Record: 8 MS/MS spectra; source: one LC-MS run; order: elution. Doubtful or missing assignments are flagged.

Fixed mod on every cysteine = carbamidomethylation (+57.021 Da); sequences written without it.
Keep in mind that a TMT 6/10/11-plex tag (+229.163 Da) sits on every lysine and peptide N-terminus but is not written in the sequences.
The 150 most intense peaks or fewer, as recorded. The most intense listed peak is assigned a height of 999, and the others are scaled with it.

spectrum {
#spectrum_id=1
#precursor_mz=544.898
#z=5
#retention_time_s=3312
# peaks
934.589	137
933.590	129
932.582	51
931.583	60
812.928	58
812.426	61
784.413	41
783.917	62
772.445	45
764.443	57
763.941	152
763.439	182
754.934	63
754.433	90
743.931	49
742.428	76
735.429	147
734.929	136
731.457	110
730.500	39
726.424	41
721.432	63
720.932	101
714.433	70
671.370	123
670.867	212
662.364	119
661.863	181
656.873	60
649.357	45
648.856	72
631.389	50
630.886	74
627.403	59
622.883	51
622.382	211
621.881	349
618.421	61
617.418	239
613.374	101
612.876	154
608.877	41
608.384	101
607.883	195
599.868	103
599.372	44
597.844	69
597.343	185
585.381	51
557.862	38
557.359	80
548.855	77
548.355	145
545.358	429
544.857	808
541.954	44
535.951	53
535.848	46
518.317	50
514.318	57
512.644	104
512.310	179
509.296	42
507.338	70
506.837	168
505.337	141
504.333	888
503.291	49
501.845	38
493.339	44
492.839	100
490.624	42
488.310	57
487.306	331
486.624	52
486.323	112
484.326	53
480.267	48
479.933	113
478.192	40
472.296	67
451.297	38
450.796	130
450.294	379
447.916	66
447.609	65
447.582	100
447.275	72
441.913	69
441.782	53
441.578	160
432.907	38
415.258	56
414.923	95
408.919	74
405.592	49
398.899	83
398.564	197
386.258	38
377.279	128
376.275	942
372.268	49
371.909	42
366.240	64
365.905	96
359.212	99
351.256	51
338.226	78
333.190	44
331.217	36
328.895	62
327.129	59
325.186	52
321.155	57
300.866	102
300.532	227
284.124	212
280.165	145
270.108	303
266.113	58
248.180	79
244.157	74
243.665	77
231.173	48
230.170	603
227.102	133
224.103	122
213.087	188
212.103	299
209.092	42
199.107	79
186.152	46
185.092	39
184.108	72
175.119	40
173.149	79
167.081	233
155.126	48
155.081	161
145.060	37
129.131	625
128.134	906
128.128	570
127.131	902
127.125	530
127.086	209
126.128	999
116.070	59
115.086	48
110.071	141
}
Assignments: 126.128: reporter ion | 127.125: reporter ion | 127.131: reporter ion | 128.128: reporter ion | 128.134: reporter ion | 129.131: reporter ion | 230.170: whole tag | 231.173: whole tag M+1 | 244.157: y2-NH3++ | 266.113: internal-PEG-H2O | 284.124: internal-PEG | 325.186: internal-PNI | 333.190: b4+++ | 372.268: b2++ | 376.275: y1 | 377.279: y1 M+1 | 447.582: b7+++ | 447.916: b7+++ M+1 | 450.294: b4-H3PO4++ | 450.796: b4-H3PO4++ M+1 | 451.297: b4-H3PO4++ M+2 | 479.933: b8+++ | 480.267: b8+++ M+1 | 486.323: y2-H2O | 487.306: y2-NH3 | 488.310: y2-NH3 M+1 | 504.333: y2 | 505.337: y2 M+1 | 506.837: b5-H3PO4++ | 507.338: b5-H3PO4++ M+1 | 541.954: b10+++ | 557.359: b6-H3PO4++ | 557.862: b6-H3PO4++ M+1 | 597.343: b6-H2O++ | 597.844: b6-H2O++ M+1 | 617.418: y3 | 618.421: y3 M+1 | 621.881: b7-H3PO4++ | 622.382: b7-H3PO4++ M+1 | 622.883: b7-H3PO4++ M+2 | 661.863: b7-H2O++ | 662.364: b7-H2O++ M+1 | 670.867: b7++ | 671.370: b7++ M+1 | 714.433: y4-NH3 | 731.457: y4 | 734.929: b9-H3PO4++ | 735.429: b9-H3PO4++ M+1 | 763.439: b10-H3PO4++ | 763.941: b10-H3PO4++ M+1 | 764.443: b10-H3PO4++ M+2 | 783.917: b9++ | 784.413: b9++ M+1 | 812.426: b10++ | 812.928: b10++ M+1
Ranking:
1. KRSS(ph)ITEPEGPNGPNIQK at M+1 | tentative, 55%
2. KRS(ph)SITEPEGPN(deam)GPNIQK | speculative, 30%
3. KRS(ph)SITEPEGPNGPNIQK at M+1 | speculative, 10%
Protein: Apoptosis-stimulating of p53 protein 2 (TP53BP2, Q13625)
Residues: 734-751
Taxon: Homo sapiens
Precursor neutral mass: 2719.454 Da (M+1 peak)

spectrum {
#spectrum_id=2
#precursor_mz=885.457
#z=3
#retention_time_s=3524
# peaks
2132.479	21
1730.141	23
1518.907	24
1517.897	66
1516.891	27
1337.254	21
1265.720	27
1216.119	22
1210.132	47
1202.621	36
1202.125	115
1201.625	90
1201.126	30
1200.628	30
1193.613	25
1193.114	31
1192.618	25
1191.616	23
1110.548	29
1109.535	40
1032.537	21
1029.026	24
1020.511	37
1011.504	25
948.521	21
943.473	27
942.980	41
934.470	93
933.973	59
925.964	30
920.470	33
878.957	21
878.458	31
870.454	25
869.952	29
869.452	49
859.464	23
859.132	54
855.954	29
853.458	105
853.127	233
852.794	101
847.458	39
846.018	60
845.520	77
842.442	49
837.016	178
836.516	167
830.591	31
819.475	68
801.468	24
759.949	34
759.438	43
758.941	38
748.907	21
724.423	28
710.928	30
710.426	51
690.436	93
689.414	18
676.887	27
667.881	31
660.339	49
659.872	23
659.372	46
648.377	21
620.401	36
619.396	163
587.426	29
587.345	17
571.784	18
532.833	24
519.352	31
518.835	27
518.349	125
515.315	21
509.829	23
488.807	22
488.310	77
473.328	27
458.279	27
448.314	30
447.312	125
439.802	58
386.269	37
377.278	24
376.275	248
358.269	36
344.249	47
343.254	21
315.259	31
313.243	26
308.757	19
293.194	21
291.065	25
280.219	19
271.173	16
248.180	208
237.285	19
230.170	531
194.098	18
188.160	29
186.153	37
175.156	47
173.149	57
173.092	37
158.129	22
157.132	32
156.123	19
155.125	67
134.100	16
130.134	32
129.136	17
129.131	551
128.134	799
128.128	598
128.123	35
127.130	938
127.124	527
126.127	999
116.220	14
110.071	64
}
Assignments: 126.127: reporter ion | 127.124: reporter ion | 127.130: reporter ion | 128.123: reporter ion | 128.128: reporter ion | 128.134: reporter ion | 129.131: reporter ion | 129.136: reporter ion | 130.134: reporter ion | 230.170: whole tag | 376.275: y1 | 377.278: y1 M+1 | 386.269: b1 | 447.312: y2 | 448.314: y2 M+1 | 488.310: b4-H2O++ | 488.807: b4-H2O++ M+1 | 518.349: y3 | 519.352: y3 M+1 | 532.833: b5++ | 619.396: y4 | 620.401: y4 M+1 | 667.881: b9-H3PO4++ | 690.436: y5 | 724.423: b10-H3PO4++ | 801.468: y6-H2O | 819.475: y6 | 948.521: y7
Ranking:
1. RKYSASS(ph)GGLCEEATAAK at M+1 | tentative, 45%
2. RKYS(ph)ASSGGLCEEATAAK at M+1 | speculative, 30%
3. RKYSAS(ph)SGGLCEEATAAK at M+1 | speculative, 20%
The doubt is over which residue is modified.
Protein: Mediator of RNA polymerase II transcription subunit 13 (MED13, Q9UHV7)
Residues: 392-409
Taxon: Homo sapiens
Precursor neutral mass: 2653.349 Da (M+1 peak)

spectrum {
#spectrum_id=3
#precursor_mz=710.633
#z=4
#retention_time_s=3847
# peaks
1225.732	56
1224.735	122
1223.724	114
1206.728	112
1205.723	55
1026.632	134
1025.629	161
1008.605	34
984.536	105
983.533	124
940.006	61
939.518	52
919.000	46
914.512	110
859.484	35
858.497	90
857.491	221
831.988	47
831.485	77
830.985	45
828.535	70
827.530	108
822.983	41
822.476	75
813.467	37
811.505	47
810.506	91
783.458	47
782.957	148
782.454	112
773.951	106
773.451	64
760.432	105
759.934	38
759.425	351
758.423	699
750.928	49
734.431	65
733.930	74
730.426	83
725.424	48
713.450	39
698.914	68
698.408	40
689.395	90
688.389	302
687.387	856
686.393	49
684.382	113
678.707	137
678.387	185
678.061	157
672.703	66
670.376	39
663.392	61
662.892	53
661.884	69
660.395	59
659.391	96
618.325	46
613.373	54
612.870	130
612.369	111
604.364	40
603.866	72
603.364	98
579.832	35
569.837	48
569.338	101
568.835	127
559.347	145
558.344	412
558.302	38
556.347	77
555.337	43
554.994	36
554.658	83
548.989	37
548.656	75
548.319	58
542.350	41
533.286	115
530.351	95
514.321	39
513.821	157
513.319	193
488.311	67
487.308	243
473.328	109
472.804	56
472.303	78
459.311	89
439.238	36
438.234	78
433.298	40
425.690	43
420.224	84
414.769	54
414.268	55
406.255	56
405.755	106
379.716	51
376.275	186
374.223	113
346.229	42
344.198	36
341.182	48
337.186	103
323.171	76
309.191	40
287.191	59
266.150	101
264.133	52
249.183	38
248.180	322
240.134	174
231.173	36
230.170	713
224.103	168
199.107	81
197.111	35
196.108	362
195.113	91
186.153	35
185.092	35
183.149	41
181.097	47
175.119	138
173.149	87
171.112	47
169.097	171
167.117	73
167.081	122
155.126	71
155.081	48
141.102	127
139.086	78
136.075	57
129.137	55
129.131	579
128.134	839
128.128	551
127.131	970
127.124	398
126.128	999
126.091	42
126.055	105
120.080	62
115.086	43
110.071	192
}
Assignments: 126.128: reporter ion | 127.124: reporter ion | 127.131: reporter ion | 128.128: reporter ion | 128.134: reporter ion | 129.131: reporter ion | 129.137: reporter ion | 141.102: internal-PA-CO | 167.117: internal-PP-CO | 169.097: internal-PA | 171.112: internal-AV | 181.097: internal-TP-H2O | 195.113: internal-PP | 199.107: internal-TP | 230.170: whole tag | 231.173: whole tag M+1 | 240.134: internal-PAA | 266.150: internal-PPA | 287.191: b1 | 337.186: internal-PPAA | 341.182: internal-PAAT | 346.229: a2 | 374.223: b2 | 376.275: y1 | 405.755: y5-NH3++ | 406.255: y5-NH3++ M+1 | 414.268: y5++ | 414.769: y5++ M+1 | 438.234: internal-PPAAT | 439.238: internal-PPAAT M+1 | 459.311: a3 | 487.308: b3 | 488.311: b3 M+1 | 513.319: y7++ | 513.821: y7++ M+1 | 514.321: y7++ M+2 | 530.351: a4 | 558.344: b4 | 559.347: b4 M+1 | 603.364: y9-H2O++ | 603.866: y9-H2O++ M+1 | 604.364: y9-H2O++ M+2 | 612.369: y9++ | 612.870: y9++ M+1 | 613.373: y9++ M+2 | 659.391: a5 | 660.395: a5 M+1 | 687.387: b5 | 688.389: b5 M+1 | 689.395: b5 M+2 | 698.408: y11++ | 698.914: y11++ M+1 | 713.450: y4-NH3 | 730.426: a6 | 733.930: y12++ | 734.431: y12++ M+1 | 758.423: b6 | 759.425: b6 M+1 | 760.432: b6 M+2 | 773.451: y13-H2O++ | 773.951: y13-H2O++ M+1 | 782.454: y13++ | 782.957: y13++ M+1 | 783.458: y13++ M+2 | 810.506: y5-NH3 | 811.505: y5-NH3 M+1 | 822.476: y14-NH3++ | 822.983: y14-NH3++ M+1 | 827.530: y5 | 828.535: y5 M+1 | 830.985: y14++ | 831.485: y14++ M+1 | 831.988: y14++ M+2 | 857.491: b7 | 858.497: b7 M+1 | 914.512: b8 | 983.533: b9-H3PO4 | 984.536: b9-H3PO4 M+1 | 1008.605: y7-NH3 | 1025.629: y7 | 1026.632: y7 M+1 | 1205.723: y9-H2O | 1206.728: y9-H2O M+1 | 1223.724: y9 | 1224.735: y9 M+1 | 1225.732: y9 M+2
Ranking:
1. GSLAEAVGS(ph)PPPAATPTPTPPTRK at M+1 | firm, 99%
Modifications: phosphorylation on S9
Protein: Epsin-1 (EPN1, Q9Y6I3)
Residues: 446-469
Taxon: Homo sapiens
Precursor neutral mass: 2838.503 Da (M+1 peak)

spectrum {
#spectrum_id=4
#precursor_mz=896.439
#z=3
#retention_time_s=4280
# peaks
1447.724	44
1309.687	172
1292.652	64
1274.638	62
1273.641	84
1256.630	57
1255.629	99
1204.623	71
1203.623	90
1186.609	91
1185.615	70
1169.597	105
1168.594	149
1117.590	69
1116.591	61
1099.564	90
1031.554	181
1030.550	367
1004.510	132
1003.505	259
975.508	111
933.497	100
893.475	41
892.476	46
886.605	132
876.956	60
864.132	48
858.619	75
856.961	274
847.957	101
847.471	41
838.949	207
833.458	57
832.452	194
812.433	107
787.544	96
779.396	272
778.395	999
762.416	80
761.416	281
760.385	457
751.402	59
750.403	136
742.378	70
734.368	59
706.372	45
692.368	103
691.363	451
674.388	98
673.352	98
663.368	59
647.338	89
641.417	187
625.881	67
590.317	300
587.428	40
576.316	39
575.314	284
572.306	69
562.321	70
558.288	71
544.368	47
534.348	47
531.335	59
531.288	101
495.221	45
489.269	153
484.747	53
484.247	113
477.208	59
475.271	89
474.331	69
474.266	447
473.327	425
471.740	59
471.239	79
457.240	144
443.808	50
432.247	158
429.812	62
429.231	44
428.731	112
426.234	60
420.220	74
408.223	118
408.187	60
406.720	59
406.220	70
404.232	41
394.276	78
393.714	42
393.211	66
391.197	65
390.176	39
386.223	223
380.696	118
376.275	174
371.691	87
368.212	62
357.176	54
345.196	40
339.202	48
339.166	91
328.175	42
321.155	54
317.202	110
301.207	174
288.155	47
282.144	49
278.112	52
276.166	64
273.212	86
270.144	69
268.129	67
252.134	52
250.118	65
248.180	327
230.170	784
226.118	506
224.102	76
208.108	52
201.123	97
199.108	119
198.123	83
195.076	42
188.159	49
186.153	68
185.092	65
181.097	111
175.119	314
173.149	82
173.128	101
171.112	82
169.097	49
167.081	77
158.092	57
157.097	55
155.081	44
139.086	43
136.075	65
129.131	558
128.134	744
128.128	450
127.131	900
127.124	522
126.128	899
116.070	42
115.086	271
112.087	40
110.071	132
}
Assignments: 112.087: imm(R-NH3) | 126.128: reporter ion | 127.124: reporter ion | 127.131: reporter ion | 128.128: reporter ion | 128.134: reporter ion | 129.131: reporter ion | 157.097: internal-SP-CO | 158.092: y1-NH3 | 167.081: internal-SP-H2O | 171.112: internal-PT-CO | 173.128: internal-LS-CO | 175.119: y1 | 181.097: internal-PT-H2O | 185.092: internal-SP | 198.123: internal-PQ-CO | 199.108: internal-PT | 201.123: internal-LS | 226.118: internal-PQ | 230.170: whole tag | 252.134: internal-PTA-H2O | 270.144: internal-PTA | 273.212: a1 | 276.166: y2 | 288.155: internal-SLS | 301.207: b1 | 339.202: internal-PQL | 357.176: internal-PTAS | 426.234: internal-SPQL | 432.247: b2 | 457.240: y4-NH3 | 474.266: y4 | 475.271: y4 M+1 | 489.269: b3 | 558.288: y5-NH3 | 562.321: a4 | 572.306: b4-H2O | 575.314: y5 | 576.316: y5 M+1 | 590.317: b4 | 663.368: a5 | 673.352: b5-H2O | 674.388: y6 | 691.363: b5 | 692.368: b5 M+1 | 750.403: a6 | 751.402: a6 M+1 | 760.385: b6-H2O | 761.416: y7 | 762.416: y7 M+1 | 778.395: b6 | 779.396: b6 M+1 | 832.452: y8 | 833.458: y8 M+1 | 933.497: y9 | 975.508: a8 | 1003.505: b8 | 1004.510: b8 M+1 | 1030.550: y10 | 1031.554: y10 M+1 | 1099.564: b9-NH3 | 1116.591: b9 | 1117.590: b9 M+1 | 1185.615: b10-H2O | 1186.609: b10-H2O M+1 | 1203.623: b10 | 1204.623: b10 M+1 | 1273.641: y13-H3PO4 | 1274.638: y13-H3PO4 M+1
Ranking:
1. AMGTTSPQLSLSSS(ph)PTASVTPTTR | tentative, 60%
2. AMGTTSPQLSLSS(ph)SPTASVTPTTR | speculative, 30%
3. AMGTTSPQLSLS(ph)SSPTASVTPTTR | speculative, 10%
The doubt is over which residue is modified.
Protein: Cytospin-A (SPECC1L, Q69YQ0)
Residues: 968-991
Taxon: Homo sapiens
Precursor neutral mass: 2686.295 Da

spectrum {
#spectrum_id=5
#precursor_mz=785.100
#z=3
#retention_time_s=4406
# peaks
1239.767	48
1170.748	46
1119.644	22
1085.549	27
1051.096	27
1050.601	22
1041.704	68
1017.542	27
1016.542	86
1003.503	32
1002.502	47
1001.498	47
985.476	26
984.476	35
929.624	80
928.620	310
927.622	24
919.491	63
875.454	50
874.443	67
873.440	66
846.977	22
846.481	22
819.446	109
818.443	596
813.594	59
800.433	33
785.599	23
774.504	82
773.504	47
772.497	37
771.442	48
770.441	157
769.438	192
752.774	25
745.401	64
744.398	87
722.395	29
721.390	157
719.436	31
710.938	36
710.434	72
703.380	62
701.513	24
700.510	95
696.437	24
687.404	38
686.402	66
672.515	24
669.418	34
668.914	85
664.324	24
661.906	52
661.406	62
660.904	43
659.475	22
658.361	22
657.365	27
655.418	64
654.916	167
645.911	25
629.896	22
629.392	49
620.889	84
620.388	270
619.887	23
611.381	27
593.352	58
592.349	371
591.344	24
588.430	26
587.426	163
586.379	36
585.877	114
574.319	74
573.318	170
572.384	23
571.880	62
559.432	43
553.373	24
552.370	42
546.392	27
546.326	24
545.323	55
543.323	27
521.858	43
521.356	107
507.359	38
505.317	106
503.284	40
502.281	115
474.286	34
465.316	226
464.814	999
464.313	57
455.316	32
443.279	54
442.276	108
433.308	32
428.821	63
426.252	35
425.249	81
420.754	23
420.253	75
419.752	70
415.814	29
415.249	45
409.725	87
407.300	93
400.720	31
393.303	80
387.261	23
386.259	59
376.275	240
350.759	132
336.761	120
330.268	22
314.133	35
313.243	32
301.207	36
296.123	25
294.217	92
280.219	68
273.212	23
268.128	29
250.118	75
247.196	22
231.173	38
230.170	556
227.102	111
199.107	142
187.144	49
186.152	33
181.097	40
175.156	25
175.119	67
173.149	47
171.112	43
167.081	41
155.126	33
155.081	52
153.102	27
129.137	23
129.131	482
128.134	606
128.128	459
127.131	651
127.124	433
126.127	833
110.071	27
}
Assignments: 126.127: reporter ion | 127.124: reporter ion | 127.131: reporter ion | 128.128: reporter ion | 128.134: reporter ion | 129.131: reporter ion | 129.137: reporter ion | 199.107: internal-PE-CO | 227.102: internal-PE | 230.170: whole tag | 231.173: whole tag M+1 | 294.217: b1++ | 296.123: internal-ESP-H2O | 314.133: internal-ESP | 350.759: b2++ | 376.275: y1 | 400.720: y5-H2O++ | 407.300: b3++ | 409.725: y5++ | 464.814: b4++ | 465.316: b4++ M+1 | 505.317: y2 | 521.356: b5++ | 521.858: b5++ M+1 | 559.432: a1 | 585.877: b6++ | 586.379: b6++ M+1 | 587.426: b1 | 588.430: b1 M+1 | 592.349: y3 | 593.352: y3 M+1 | 620.388: b7-H2O++ | 620.889: b7-H2O++ M+1 | 629.392: b7++ | 629.896: b7++ M+1 | 668.914: b8-H2O++ | 669.418: b8-H2O++ M+1 | 672.515: a2 | 700.510: b2 | 701.513: b2 M+1 | 703.380: y4-H2O | 719.436: b9-H3PO4++ | 721.390: y4 | 722.395: y4 M+1 | 800.433: y5-H2O | 813.594: b3 | 818.443: y5 | 819.446: y5 M+1 | 928.620: b4 | 929.624: b4 M+1 | 1041.704: b5 | 1170.748: b6 | 1239.767: b7-H2O
Ranking:
1. KLIDLESPT(ph)PESQ(deam)K | fair, 80%
Precursor neutral mass: 2352.278 Da

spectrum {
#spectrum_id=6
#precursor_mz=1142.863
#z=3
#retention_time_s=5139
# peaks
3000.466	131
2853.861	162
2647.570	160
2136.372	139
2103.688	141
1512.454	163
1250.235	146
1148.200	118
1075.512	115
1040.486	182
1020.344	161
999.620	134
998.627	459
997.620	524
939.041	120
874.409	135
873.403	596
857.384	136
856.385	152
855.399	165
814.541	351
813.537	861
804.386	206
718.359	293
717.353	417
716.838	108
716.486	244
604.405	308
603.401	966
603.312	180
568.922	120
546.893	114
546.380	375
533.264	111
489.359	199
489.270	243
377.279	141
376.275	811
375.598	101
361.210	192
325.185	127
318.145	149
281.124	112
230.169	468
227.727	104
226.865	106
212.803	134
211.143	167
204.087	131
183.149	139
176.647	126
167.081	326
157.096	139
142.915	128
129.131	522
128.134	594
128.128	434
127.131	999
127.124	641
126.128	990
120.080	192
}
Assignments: 120.080: imm(F) | 126.128: reporter ion | 127.124: reporter ion | 127.131: reporter ion | 128.128: reporter ion | 128.134: reporter ion | 129.131: reporter ion | 183.149: internal-PL-CO | 211.143: internal-PL | 230.169: whole tag | 325.185: internal-PLGG | 361.210: b1 | 376.275: y1 | 377.279: y1 M+1 | 489.270: b2 | 489.359: y2 | 546.380: y3 | 603.312: b3 | 603.401: y4 | 604.405: y4 M+1 | 716.486: y5 | 717.353: b4 | 718.359: b4 M+1 | 804.386: b5 | 813.537: y6 | 814.541: y6 M+1 | 873.403: b6-H2O | 874.409: b6-H2O M+1 | 997.620: y8 | 998.627: y8 M+1 | 1075.512: b8
Ranking:
1. MQNNSSPSIS(ph)PNTSFTSDGS(ph)PSPLGGIK at M+1 | speculative, 25%
2. MQNNSS(ph)PSIS(ph)PNTSFTSDGSPSPLGGIK at M+1 | speculative, 10%
3. MQNNSS(ph)PSISPNTSFTSDGS(ph)PSPLGGIK at M+1 | speculative, 10%
4. MQNNSSPSIS(ph)PNTSFTS(ph)DGSPSPLGGIK at M+1 | speculative, 5%
The doubt is over which residue is modified.
Precursor neutral mass: 3425.567 Da (M+1 peak)

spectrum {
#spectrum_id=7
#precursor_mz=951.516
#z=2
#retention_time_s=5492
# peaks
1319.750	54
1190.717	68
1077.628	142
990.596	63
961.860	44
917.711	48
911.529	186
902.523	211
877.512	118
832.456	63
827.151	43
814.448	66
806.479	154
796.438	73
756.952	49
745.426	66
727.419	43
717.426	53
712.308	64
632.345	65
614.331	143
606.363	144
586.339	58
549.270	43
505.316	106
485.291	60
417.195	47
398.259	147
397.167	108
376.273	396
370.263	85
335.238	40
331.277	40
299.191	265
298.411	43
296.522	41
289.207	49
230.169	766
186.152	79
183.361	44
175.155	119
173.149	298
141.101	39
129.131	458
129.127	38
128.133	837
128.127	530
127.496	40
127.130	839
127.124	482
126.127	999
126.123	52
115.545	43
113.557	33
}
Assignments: 126.123: reporter ion | 126.127: reporter ion | 127.124: reporter ion | 127.130: reporter ion | 128.127: reporter ion | 128.133: reporter ion | 129.127: reporter ion | 129.131: reporter ion | 230.169: whole tag | 376.273: y1 | 397.167: b1 | 398.259: b2-H3PO4 | 417.195: internal-SELS | 485.291: b3-H3PO4 | 505.316: y2 | 606.363: y3 | 614.331: b4-H3PO4 | 712.308: b4 | 727.419: b5-H3PO4 | 806.479: y5 | 814.448: b6-H3PO4 | 877.512: y6 | 902.523: prec-H3PO4++ | 990.596: y7 | 1077.628: y8 | 1190.717: y9 | 1319.750: y10
Ranking:
1. S(ph)VSELSLASLTEK | firm, 99%
Modifications: phosphorylation on S1
Protein: Cytospin-B (SPECC1, Q5M775)
Residues: 364-376
Taxon: Homo sapiens
Precursor neutral mass: 1901.017 Da
Peptide ends: one end was not made by the enzyme

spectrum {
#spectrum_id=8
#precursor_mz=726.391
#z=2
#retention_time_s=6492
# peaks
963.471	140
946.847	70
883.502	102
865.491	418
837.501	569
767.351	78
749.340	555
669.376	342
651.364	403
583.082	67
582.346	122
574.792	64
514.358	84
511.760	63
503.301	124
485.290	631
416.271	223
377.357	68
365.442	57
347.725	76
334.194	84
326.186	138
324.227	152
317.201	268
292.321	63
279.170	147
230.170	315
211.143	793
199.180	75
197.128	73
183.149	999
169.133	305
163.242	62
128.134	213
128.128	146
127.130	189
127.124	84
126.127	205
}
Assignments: 126.127: reporter ion | 127.124: reporter ion | 127.130: reporter ion | 128.128: reporter ion | 128.134: reporter ion | 230.170: whole tag | 279.170: y2 | 317.201: b1 | 324.227: internal-PLL | 416.271: b2 | 485.290: b3-H3PO4 | 582.346: b4-H3PO4 | 669.376: b5-H3PO4 | 749.340: b5-H2O | 767.351: b5 | 865.491: b7-H3PO4 | 963.471: b7
Ranking:
1. SVS(ph)PSPVPLLF | fair, 70%
2. SVSPS(ph)PVPLLF | speculative, 30%
The doubt is over which residue is modified.
Precursor neutral mass: 1450.767 Da

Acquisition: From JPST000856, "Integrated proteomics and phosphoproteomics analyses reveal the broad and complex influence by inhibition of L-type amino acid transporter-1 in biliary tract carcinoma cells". The sample originates from Homo sapiens. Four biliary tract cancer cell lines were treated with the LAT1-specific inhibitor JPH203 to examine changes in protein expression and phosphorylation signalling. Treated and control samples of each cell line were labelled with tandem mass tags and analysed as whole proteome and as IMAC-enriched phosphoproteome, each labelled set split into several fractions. Conditions of this sample: strain: HuCCT1; material: biliary tract cancer cells; extract: IMAC phosphopeptide enrichment. The peptides result from digestion with trypsin. Tandem mass spectra were obtained on Q Exactive.